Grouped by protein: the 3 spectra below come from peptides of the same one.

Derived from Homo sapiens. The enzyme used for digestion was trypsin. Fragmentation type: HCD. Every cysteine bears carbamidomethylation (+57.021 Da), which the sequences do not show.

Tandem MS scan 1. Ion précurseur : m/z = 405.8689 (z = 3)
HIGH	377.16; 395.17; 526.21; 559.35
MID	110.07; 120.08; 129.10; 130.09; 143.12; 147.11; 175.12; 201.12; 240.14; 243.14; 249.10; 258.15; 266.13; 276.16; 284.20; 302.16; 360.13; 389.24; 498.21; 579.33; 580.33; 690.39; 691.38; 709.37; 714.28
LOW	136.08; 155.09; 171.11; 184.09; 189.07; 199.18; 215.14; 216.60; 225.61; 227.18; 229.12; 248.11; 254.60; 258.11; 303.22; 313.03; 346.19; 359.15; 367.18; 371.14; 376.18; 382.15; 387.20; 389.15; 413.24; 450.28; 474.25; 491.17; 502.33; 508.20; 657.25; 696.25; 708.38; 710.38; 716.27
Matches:
- HQEMMGLIEK | 99%
Explained peaks: 395.17 = b3+ | 559.35 = y5+ | 526.21 = b4+ | 377.16 = b3-H2O+ | 389.24 = y3+ | 266.13 = b2+ | 258.15 = y2-H2O+ | 276.16 = y2+ | 147.11 = y1+ | 110.07 = H immonium | 129.10 = y1-H2O+ | 690.39 = y6+ | 143.12 = int GL-CO | 284.20 = int GLI | 243.14 = int IE | 130.09 = y1-NH3+ | 498.21 = a4+ | 714.28 = b6+ | 249.10 = b2-NH3+ | 302.16 = int MGL | 502.33 = y4+ | 389.15 = int QEM | 199.18 = int LI-CO | 171.11 = int GL | 248.11 = b2-H2O+ | 215.14 = int IE-CO | 508.20 = b4-H2O+ | 258.11 = int QE | 413.24 = int GLIE | 657.25 = b5+ | 189.07 = int MG | 254.60 = b4-H2O++ | 371.14 = int QEM-H2O | 367.18 = a3+ | 227.18 = int LI

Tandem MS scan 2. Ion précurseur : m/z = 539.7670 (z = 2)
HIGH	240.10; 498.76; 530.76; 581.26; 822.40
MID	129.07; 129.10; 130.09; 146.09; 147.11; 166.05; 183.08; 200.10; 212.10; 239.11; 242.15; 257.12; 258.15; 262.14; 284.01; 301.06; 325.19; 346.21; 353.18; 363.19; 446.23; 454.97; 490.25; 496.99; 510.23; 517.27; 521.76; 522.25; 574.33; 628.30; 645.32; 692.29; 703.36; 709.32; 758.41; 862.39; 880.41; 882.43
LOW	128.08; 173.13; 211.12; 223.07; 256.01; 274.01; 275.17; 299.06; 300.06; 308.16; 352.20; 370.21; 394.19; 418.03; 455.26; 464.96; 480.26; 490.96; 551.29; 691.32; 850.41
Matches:
- QQLQAM[Oxidation]TDK | 99%
Explained peaks: 530.76 = prec-H2O++ | 581.26 = y5+ | 240.10 = b2-NH3+ | 822.40 = y7+ | 709.32 = y6+ | 758.41 = y7-CH4SO+ | 200.10 = int QA | 517.27 = y5-CH4SO+ | 353.18 = b3-NH3+ | 692.29 = y6-NH3+ | 363.19 = y3+ | 129.10 = y1-H2O+ | 239.11 = b2-H2O+ | 262.14 = y2+ | 147.11 = y1+ | 510.23 = y4+ | 242.15 = int QL | 446.23 = y4-CH4SO+ | 645.32 = y6-CH4SO+ | 257.12 = b2+ | 130.09 = y1-NH3+ | 691.32 = y6-H2O+ | 370.21 = b3+ | 551.29 = b5-H2O+ | 480.26 = b4-H2O+ | 352.20 = b3-H2O+

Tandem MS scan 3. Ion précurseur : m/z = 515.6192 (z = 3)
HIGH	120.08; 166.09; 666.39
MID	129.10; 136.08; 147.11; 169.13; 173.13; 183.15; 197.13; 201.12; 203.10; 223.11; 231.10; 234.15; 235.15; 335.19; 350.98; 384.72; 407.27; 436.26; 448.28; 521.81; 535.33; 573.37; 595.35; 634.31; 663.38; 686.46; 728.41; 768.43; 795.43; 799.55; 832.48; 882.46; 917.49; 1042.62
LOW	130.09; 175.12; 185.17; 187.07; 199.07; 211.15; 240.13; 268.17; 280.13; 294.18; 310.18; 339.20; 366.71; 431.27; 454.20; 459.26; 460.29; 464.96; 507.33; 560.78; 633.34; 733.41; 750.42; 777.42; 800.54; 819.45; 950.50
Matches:
- VPPLQQSEAFLTSK | 98%
Explained peaks: 120.08 = F immonium | 666.39 = y6+ | 335.19 = y3+ | 535.33 = b5+ | 595.35 = y5+ | 448.28 = y4+ | 234.15 = y2+ | 795.43 = y7+ | 197.13 = b2+ | 882.46 = y8+ | 663.38 = b6+ | 407.27 = b4+ | 436.26 = int PPLQ | 183.15 = int PL-CO | 169.13 = a2+ | 129.10 = y1-H2O+ | 147.11 = y1+ | 750.42 = b7+ | 560.78 = y10-H2O++ | 950.50 = b9+ | 777.42 = y7-H2O+ | 507.33 = a5+ | 130.09 = y1-NH3+ | 339.20 = int PLQ | 294.18 = b3+ | 211.15 = int PL

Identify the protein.
Coiled-coil domain-containing protein 27 (CCDC27, Q2M243).

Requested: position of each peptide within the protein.
QQLQAMTDK (476-484), HQEMMGLIEK (494-503), VPPLQQSEAFLTSK (636-649).

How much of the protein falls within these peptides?
Sequence coverage is 5% (33 of 656 residues).